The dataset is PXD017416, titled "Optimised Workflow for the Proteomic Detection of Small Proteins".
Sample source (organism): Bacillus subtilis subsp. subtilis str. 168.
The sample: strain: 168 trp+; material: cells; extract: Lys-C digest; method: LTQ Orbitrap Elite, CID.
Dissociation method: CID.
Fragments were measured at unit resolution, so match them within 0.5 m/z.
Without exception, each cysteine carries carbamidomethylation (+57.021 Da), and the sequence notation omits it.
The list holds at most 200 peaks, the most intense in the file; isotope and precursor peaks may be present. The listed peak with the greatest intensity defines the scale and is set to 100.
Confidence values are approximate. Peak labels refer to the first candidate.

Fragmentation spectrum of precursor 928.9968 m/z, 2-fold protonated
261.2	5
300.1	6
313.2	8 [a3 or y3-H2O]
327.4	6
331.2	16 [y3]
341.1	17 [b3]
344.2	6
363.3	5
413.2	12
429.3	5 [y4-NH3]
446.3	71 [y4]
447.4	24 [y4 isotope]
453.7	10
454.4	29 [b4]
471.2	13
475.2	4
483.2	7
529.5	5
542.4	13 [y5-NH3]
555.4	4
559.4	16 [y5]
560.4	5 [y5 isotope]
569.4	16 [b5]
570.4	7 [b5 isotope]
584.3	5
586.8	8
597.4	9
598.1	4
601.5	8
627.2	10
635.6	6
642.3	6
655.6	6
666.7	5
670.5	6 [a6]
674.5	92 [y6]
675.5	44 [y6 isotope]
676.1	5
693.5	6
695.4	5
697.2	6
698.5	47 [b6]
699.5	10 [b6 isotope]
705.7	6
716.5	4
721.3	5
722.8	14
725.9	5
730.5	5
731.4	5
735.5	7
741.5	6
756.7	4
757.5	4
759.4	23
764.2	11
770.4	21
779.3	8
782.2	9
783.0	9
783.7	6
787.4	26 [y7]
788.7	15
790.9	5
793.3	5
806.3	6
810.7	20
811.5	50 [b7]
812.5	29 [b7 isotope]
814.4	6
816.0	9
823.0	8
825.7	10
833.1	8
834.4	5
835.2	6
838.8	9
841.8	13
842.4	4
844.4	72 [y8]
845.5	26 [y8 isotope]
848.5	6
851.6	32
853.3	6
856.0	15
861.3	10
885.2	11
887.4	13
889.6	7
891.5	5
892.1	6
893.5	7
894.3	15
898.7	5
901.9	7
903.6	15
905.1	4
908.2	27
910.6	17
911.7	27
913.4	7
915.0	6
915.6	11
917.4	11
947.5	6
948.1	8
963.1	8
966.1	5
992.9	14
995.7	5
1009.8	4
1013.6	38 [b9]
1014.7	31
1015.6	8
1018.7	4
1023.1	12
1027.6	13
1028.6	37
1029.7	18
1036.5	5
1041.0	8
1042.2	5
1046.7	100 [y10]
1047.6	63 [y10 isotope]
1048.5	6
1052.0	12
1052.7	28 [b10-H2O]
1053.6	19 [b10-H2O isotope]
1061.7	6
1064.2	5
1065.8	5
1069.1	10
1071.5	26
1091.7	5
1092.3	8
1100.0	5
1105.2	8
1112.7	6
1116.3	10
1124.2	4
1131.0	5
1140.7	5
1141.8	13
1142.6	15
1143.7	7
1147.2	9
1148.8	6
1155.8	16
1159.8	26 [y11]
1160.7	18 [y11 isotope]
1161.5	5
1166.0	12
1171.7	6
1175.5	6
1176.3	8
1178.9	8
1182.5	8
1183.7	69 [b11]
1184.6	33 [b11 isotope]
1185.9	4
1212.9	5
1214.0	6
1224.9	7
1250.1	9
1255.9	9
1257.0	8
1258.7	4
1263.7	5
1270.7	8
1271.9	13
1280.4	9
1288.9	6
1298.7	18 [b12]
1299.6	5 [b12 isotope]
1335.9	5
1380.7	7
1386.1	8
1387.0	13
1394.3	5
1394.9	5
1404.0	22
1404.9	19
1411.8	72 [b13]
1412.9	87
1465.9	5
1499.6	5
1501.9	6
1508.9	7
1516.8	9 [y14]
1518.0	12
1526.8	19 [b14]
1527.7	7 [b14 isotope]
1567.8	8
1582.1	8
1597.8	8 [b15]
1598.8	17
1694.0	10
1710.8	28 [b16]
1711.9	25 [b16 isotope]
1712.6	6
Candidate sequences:
  [+43.0058]-IAILDEIDSGLDIDALK, very likely, 90%
Molecular formula: C81H137N19O30; Precursor error: +0.6 ppm; Explained intensity: 45%; Bond coverage: 13 of 16; Measured neutral mass: 1855.979 Da; Order taken from the database: I1-I3, D8-S9